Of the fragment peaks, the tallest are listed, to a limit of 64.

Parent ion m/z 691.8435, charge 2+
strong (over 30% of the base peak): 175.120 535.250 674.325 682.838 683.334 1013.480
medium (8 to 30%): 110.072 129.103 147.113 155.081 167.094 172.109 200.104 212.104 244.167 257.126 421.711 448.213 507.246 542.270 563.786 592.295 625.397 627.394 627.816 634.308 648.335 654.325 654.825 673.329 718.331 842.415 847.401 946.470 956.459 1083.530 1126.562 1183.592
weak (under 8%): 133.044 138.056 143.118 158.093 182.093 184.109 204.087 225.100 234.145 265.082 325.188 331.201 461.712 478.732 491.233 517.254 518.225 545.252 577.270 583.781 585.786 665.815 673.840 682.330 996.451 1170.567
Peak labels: 175.120 y1 +R, 448.213 y4 +GSE, 535.250 y5 +S, 648.335 y6 +L, 842.415 y7 +H[+57.0215], 421.711 y7++, 956.459 y8 +N, 478.732 y8++, 1013.480 y9 +G, 507.246 y9++, 1126.562 y10 +L, 563.786 y10++, 1183.592 y11 +G, 592.295 y11++, 627.816 y12++ +A, 200.104 b2 +QA, 257.126 b3 +G, 158.093 y1-NH3, 518.225 y5-NH3, 996.451 y9-NH3, 583.781 y11-NH3++, 182.093 b2-H2O, 718.331 b7-NH3, 172.109 a2, 682.838 precursor-H2O++, 683.334 precursor-NH3++, 110.072 immonium H
Proposed sequence: QAGLGNH[+57.0215]LSGSER
How sure: probable, 90%
Modifications: carbamidomethylation on H7; Matched intensity: 59%; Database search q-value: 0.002; Protein's organism: Homo sapiens

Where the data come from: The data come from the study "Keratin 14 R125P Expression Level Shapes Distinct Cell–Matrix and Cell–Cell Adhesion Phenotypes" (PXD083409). Taxonomy: Homo sapiens. Conditions of this sample: material: integrin adhesion complexes from keratinocytes; time: 72 h culture; extract: DTBP-crosslinked integrin adhesion complex isolation, in-gel trypsin digestion. Cleavage enzyme: trypsin. Instrument of acquisition: Q Exactive HF.